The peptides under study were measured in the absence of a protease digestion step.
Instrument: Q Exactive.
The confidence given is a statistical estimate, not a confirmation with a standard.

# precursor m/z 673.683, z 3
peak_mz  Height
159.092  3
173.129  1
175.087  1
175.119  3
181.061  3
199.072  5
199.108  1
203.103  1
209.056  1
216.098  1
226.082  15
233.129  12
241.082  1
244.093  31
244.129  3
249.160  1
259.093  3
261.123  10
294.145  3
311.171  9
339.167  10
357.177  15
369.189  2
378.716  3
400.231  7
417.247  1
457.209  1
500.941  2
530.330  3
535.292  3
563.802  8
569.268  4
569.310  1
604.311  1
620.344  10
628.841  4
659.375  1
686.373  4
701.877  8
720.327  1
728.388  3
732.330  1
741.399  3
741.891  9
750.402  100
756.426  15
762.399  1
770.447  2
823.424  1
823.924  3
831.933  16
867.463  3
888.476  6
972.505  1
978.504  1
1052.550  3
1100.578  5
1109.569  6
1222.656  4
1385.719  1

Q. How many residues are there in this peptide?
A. Residues: 17.

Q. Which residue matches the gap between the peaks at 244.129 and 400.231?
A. Subtraction gives 156.102, which matches the residue mass of arginine (R) (156.101).

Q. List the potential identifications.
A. ENLYPYLGPSTLRDRPQ
Match confidence: confident

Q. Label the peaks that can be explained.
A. y(13)++ (750.402) | b(2) (244.093) | y(14)++ (831.933) | b(3) (357.177) | b(2)-H2O (226.082) | internal YP-CO (233.129) | b(3)-H2O (339.167) | y(11)++ (620.344) | internal YP (261.123) | y(13)-NH3++ (741.891) | y(12)++ (701.877) | y(10)++ (563.802) | y(3) (400.231) | y(10)-NH3 (1109.569) | y(15)++ (888.476) | y(11)-NH3 (1222.656) | y(9)-NH3 (1052.550) | y(2) (244.129) | y(13)-H2O++ (741.399) | y(9)++ (535.292) | internal DRP (369.189) | y(14)-NH3++ (823.424) | a(2) (216.098) | y(12)-NH3 (1385.719)

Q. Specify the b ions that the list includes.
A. b2 and b3.

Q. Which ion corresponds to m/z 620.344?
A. mz=620.344; ion=y(11)++; description=the last 11 residues (LGPSTLRDRPQ), charge 2+